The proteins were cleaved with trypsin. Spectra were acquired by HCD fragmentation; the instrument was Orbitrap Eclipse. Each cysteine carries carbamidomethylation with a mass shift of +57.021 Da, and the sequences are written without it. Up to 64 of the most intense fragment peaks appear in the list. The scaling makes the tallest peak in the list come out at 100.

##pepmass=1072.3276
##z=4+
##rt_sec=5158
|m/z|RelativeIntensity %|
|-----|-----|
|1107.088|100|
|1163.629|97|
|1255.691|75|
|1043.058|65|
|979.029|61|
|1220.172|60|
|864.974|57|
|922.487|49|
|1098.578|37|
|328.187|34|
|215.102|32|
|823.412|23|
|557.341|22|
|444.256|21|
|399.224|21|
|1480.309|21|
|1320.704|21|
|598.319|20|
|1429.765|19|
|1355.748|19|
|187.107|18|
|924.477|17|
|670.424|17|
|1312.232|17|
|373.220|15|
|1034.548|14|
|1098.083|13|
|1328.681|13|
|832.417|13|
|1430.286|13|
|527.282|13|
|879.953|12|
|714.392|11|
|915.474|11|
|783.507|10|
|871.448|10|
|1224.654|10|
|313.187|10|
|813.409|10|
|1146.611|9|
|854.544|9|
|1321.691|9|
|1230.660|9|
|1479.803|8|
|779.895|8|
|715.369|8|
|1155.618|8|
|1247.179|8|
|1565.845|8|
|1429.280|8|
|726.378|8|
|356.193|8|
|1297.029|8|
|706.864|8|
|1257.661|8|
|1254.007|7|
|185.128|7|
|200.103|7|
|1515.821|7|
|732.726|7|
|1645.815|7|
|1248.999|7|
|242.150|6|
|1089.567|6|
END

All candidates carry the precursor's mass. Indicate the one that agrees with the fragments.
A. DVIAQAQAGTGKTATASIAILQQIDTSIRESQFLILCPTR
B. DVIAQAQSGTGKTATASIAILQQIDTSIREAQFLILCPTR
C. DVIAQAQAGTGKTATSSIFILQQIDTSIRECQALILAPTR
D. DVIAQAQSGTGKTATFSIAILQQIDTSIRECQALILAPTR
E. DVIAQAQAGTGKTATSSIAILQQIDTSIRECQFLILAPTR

DVIAQAQSGTGKTATFSIAILQQIDTSIRECQALILAPTR, choice D. b and y ions matched: 8 for A, 15 for B, 23 for C, 32 for D and 12 for E.

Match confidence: 99%
Explained peaks: 373.220 is y3, 444.256 is y4, 557.341 is y5, 670.424 is y6, 783.507 is y7, 854.544 is y8, 714.392 is y12++, 864.974 is y15++, 922.487 is y16++, 979.029 is y17++, 1043.058 is y18++, 1107.088 is y19++, 1163.629 is y20++, 1220.172 is y21++, 1255.691 is y22++, 1312.232 is y23++, 1355.748 is y24++, 1429.280 is y25++, 1479.803 is y26++, 1565.845 is y28++, 1254.007 is y35+++, 215.102 is b2, 328.187 is b3, 399.224 is b4, 527.282 is b5, 598.319 is b6, 726.378 is b7, 813.409 is b8, 1328.681 is b14, 715.369 is b15++, 832.417 is b17++, 924.477 is b19++, 356.193 is y3-NH3, 1034.548 is y18-NH3++, 1098.083 is y19-H2O++, 1098.578 is y19-NH3++, 1247.179 is y22-NH3++, 779.895 is b16-H2O++, 1645.815 is b17-H2O, 823.412 is b17-H2O++, 879.953 is b18-H2O++, 915.474 is b19-H2O++, 1321.691 is b26-NH3++, 187.107 is a2, 185.128 is internal IA, 200.103 is internal AQ, 242.150 is internal LQ, 313.187 is internal IAQ, 1480.309 is y26++ M+1